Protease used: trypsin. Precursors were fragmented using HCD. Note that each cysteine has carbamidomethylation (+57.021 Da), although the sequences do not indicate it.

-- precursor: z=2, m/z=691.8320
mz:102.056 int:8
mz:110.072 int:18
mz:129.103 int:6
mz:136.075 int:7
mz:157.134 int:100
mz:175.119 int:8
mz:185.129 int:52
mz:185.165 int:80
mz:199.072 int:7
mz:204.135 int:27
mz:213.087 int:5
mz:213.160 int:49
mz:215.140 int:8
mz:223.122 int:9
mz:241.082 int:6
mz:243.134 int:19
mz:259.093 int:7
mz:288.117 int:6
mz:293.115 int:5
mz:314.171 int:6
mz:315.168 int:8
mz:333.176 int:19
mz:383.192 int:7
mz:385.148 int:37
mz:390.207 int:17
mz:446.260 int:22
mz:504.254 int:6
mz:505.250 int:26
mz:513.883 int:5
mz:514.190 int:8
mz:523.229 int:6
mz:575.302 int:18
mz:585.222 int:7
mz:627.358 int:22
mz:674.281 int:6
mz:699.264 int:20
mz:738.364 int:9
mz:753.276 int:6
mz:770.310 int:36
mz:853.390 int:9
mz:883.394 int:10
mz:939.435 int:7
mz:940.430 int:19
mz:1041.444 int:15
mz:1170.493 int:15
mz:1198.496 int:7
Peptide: VLESAIANAEHND
Estimated probability: 0.99
Other contenders: none close
Formula: C57H91N17O23 | Precursor error: +1.5 ppm | Matched intensity: 39% | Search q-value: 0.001
Peak identities:
102.056: imm. E
110.072: imm. H
185.165: a2+
213.160: b2+
288.117: int ESA
385.148: y3+
514.190: y4+
585.222: y5+
699.264: y6+
753.276: y7-NH3+
770.310: y7+
883.394: y8+
1041.444: y10+
1170.493: y11+